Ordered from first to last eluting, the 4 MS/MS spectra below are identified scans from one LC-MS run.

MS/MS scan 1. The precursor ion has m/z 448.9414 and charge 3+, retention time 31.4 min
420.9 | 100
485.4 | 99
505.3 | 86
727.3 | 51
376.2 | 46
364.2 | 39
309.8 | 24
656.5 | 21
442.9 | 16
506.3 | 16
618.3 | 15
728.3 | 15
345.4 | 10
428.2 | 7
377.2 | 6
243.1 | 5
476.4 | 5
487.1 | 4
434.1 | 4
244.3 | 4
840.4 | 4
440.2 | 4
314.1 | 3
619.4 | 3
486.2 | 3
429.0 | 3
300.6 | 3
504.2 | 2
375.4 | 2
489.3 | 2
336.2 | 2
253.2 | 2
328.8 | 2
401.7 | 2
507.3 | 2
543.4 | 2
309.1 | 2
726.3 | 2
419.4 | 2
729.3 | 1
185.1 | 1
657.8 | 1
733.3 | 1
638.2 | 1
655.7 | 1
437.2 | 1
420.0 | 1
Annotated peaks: 376.2 -> y1+, 505.3 -> y2+, 253.2 -> y2++, 618.3 -> y3+, 309.8 -> y3++, 345.4 -> y4++, 727.3 -> b5+, 364.2 -> b5++, 840.4 -> b6+, 420.9 -> b6++, 485.4 -> b7++, 336.2 -> y4-H2O++, 428.2 -> a2+, 442.9 -> precursor-H2O+++, 377.2 -> y1+ isotope, 506.3 -> y2+ isotope, 619.4 -> y3+ isotope, 728.3 -> b5+ isotope
Candidates:
  [TMT6plex]-EPSIALEK[TMT6plex], 99%
Calculated monoisotopic mass: 1343.8066 Da; Precursor mass error: -3.1 ppm; Species: Homo sapiens

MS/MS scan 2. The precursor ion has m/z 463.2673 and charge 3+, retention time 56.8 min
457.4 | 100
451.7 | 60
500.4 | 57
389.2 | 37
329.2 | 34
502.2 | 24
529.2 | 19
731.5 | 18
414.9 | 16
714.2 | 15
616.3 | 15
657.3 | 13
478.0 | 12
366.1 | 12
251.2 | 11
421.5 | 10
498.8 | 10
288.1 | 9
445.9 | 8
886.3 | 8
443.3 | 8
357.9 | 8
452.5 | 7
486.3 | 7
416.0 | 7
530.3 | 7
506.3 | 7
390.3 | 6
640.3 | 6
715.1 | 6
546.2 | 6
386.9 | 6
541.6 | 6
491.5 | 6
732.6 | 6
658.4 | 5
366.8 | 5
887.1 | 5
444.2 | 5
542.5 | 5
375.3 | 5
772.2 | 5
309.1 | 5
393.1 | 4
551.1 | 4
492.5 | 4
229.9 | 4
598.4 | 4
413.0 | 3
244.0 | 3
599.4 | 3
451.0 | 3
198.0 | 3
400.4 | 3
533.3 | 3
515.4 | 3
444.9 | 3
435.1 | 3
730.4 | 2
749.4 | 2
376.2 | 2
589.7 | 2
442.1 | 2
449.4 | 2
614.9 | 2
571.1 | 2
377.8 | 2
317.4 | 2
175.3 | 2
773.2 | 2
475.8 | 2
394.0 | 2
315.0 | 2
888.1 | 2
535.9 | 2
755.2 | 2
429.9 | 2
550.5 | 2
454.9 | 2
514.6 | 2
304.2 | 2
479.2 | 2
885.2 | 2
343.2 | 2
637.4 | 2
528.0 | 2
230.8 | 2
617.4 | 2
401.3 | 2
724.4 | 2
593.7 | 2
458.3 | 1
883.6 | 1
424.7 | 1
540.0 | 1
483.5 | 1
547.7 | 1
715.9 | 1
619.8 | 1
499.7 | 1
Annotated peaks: 288.1 -> y2+, 389.2 -> y3+, 502.2 -> y4+, 616.3 -> y5+, 731.5 -> y6+, 366.1 -> y6++, 529.2 -> b2+, 657.3 -> b3+, 329.2 -> b3++, 886.3 -> b5+, 500.4 -> b6++, 640.3 -> b3-NH3+, 457.4 -> precursor-H2O+++, 390.3 -> y3+ isotope, 530.3 -> b2+ isotope, 617.4 -> y5+ isotope, 658.4 -> b3+ isotope, 732.6 -> y6+ isotope, 887.1 -> b5+ isotope
Candidates:
  [TMT6plex]-WLQDNLTLR, 99%
Calculated monoisotopic mass: 1386.7822 Da; Precursor mass error: -1.6 ppm; Species: Homo sapiens

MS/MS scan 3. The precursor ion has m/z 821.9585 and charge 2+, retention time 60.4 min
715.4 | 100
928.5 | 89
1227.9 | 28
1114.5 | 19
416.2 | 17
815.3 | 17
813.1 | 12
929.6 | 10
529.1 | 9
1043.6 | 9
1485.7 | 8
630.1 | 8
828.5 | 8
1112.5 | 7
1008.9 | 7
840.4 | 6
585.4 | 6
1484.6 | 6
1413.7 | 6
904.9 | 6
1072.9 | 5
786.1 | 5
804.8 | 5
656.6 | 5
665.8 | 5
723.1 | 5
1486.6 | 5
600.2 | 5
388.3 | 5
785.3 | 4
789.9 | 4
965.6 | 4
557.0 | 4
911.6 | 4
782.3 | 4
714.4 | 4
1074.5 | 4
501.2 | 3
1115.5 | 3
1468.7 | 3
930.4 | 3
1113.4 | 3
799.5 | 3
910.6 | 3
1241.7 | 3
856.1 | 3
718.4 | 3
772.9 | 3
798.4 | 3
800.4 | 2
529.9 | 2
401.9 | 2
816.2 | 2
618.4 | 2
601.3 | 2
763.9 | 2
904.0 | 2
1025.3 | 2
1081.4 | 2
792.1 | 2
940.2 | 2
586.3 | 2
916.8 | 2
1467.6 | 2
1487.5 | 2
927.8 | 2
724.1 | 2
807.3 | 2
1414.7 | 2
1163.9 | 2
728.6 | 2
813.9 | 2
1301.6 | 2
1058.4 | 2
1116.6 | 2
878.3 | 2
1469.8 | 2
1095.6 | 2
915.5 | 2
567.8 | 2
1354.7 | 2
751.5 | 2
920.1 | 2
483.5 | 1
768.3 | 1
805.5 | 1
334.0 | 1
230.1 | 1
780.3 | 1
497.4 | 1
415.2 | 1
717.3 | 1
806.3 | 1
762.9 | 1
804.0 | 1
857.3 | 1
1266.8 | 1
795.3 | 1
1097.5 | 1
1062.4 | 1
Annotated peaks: 718.4 -> y6+, 815.3 -> y7+, 928.5 -> y8+, 1043.6 -> y9+, 1114.5 -> y10+, 1227.9 -> y11+, 416.2 -> b1+, 529.1 -> b2+, 600.2 -> b3+, 715.4 -> b4+, 828.5 -> b5+, 1241.7 -> b9+, 1468.7 -> b11+, 798.4 -> y7-NH3+, 910.6 -> y8-H2O+, 911.6 -> y8-NH3+, 1025.3 -> y9-H2O+, 388.3 -> a1+, 501.2 -> a2+, 813.1 -> precursor-H2O++, 601.3 -> b3+ isotope, 816.2 -> y7+ isotope, 929.6 -> y8+ isotope, 1115.5 -> y10+ isotope, 1469.8 -> b11+ isotope
Candidates:
  [TMT6plex]-WIADLPSTQLNR, 99%
Calculated monoisotopic mass: 1641.9041 Da; Precursor mass error: -1.0 ppm; Species: Homo sapiens

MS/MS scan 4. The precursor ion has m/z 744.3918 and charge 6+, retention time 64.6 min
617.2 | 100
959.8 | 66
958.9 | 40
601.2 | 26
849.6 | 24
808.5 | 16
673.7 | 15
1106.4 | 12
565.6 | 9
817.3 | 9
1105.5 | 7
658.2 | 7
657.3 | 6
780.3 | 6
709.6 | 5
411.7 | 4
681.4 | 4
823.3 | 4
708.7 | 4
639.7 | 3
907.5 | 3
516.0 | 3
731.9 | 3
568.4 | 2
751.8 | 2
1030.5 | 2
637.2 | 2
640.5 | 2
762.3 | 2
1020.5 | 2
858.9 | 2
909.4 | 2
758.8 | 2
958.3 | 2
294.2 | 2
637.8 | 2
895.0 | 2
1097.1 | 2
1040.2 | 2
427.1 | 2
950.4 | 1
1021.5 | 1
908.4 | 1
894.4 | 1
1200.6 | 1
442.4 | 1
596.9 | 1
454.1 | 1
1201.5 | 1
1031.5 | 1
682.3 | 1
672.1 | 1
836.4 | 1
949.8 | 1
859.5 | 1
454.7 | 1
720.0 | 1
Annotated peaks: 568.4 -> y8++, 673.7 -> y10++, 823.3 -> y13++, 817.3 -> y21+++, 849.6 -> y22+++, 617.2 -> b3+, 1105.5 -> b15++, 958.9 -> b12++ or y25+++
Candidates:
  [TMT6plex]-EEEEEEK[TMT6plex]EPEAEPPVPPQVSVEVALPPPAEHEVK[TMT6plex], 90%
Calculated monoisotopic mass: 4460.3095 Da; Precursor mass error: -0.5 ppm; Species: Homo sapiens

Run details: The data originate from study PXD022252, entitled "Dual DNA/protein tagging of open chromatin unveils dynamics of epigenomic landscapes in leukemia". Source organism: Homo sapiens. The study introduces iDAPT, a combined transposase/peroxidase method that tags DNA and proteins at accessible chromatin, and uses iDAPT-MS to identify proteins bound to open chromatin. It was applied to human leukemia cell lines, including granulocytic differentiation of acute promyelocytic leukemia cells. Conditions are multiplexed by TMT labelling within each run. Biotin-labelled nuclear lysates enriched on streptavidin beads, on-bead LysC/trypsin digestion, TMT labelling, pooling, basic reversed-phase fractionation into 24 fractions; nanoLC on Accucore C18, Orbitrap Fusion with SPS-MS3 TMT quantification. Conditions of this sample: material: nuclear lysate; extract: streptavidin enrichment of biotin-tagged chromatin proteins. Enzymatic digestion was performed using trypsin. The spectra come from LTQ Orbitrap, and fragmentation was by CID. Expect fragment mass errors of up to 0.5 m/z.